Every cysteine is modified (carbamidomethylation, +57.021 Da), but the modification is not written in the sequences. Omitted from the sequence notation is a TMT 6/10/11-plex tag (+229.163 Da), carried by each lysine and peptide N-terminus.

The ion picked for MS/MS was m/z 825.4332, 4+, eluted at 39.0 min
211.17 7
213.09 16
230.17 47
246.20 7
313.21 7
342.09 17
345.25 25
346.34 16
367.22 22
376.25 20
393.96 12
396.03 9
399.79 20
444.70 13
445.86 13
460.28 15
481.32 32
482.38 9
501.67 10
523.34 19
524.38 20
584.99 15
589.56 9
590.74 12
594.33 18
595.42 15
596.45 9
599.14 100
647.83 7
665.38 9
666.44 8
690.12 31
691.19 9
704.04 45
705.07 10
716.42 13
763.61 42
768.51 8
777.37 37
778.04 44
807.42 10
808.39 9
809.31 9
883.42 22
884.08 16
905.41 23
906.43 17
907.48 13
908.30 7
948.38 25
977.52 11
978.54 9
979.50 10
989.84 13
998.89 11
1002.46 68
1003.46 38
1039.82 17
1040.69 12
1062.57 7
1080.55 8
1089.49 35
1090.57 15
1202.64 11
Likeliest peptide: HNPNFKPLFPDETTLSPSQTEDVAR [99%]
Calculated monoisotopic mass: 3297.7036 Da | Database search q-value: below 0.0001 | From protein: Sushi domain-containing protein 2 (Susd2, Q9DBX3) | Residues whose order the peaks leave open: P3-K6, P10-D11, E12-T14, S18-E21, A24-R25
Identified fragments:
ion	m/z
b6 2+	599.14
y9	1002.46
b8 2+	704.04
b9 2+	777.37
y10	1089.49
b2	481.32
y3	345.25
y8	905.41
b11 2+	883.42
b1	367.22
y10 isotope	1090.57
y4	460.28
y11	1202.64
b2 isotope	482.38
y2	246.20
b7 2+	647.83

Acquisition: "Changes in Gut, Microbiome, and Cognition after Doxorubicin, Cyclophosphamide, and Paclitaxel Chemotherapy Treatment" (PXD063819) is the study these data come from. Sample origin: Mus musculus. Protease used: trypsin. MS/MS acquired on Orbitrap Eclipse. MS2 resolution: low (0.5 m/z tolerance).